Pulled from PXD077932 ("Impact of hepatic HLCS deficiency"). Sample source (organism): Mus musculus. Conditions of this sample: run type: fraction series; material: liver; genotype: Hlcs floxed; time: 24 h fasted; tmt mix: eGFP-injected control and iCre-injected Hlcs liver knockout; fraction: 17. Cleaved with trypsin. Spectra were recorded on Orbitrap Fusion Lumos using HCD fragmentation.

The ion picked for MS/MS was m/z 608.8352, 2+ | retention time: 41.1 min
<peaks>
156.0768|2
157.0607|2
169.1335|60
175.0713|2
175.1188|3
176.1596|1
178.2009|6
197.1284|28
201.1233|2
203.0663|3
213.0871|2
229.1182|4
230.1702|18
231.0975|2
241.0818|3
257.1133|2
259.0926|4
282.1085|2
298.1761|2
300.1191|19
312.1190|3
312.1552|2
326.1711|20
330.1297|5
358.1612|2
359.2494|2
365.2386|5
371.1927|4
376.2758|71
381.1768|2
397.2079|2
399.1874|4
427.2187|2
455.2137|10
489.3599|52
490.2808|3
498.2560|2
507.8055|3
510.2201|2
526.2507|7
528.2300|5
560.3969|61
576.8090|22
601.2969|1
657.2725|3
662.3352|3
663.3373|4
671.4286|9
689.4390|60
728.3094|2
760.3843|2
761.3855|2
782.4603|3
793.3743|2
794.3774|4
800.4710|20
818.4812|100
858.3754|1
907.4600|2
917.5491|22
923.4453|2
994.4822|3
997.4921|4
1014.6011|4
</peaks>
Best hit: SDPVEEAIK[+229.1629] (firm)
Calculated mass: 1215.6550 Da
Matched intensity: 88%
Source protein: Peroxisomal bifunctional enzyme (Ehhadh, Q9DBM2)
Location: 173-181
Residues whose order the peaks leave open: S1-D2
Identified fragments: {"internal-PV-CO": 169.1335, "a2": 175.0713, "internal-PV": 197.1284, "internal-VE-CO": 201.1233, "b2": 203.0663, "internal-DP": 213.0871, "internal-VE": 229.1182, "tag ion": 230.1702, "internal-EE-CO": 231.0975, "internal-EE-H2O": 241.0818, "internal-EE": 259.0926, "b3-H2O": 282.1085, "b3": 300.1191, "internal-EEA-H2O": 312.1190, "internal-DPV": 312.1552, "internal-PVE": 326.1711, "internal-EEA": 330.1297, "internal-VEE": 358.1612, "y1-NH3": 359.2494, "a4": 371.1927, "y1": 376.2758, "b4-H2O": 381.1768, "b4": 399.1874, "internal-PVEE": 455.2137, "y2": 489.3599, "y7(2+)": 507.8055, "b5-H2O": 510.2201, "internal-PVEEA": 526.2507, "b5": 528.2300, "y3": 560.3969, "b6": 657.2725, "y4-H2O": 671.4286, "y4": 689.4390, "b7": 728.3094, "y5-H2O": 800.4710, "y5": 818.4812, "y6": 917.5491, "y7": 1014.6011}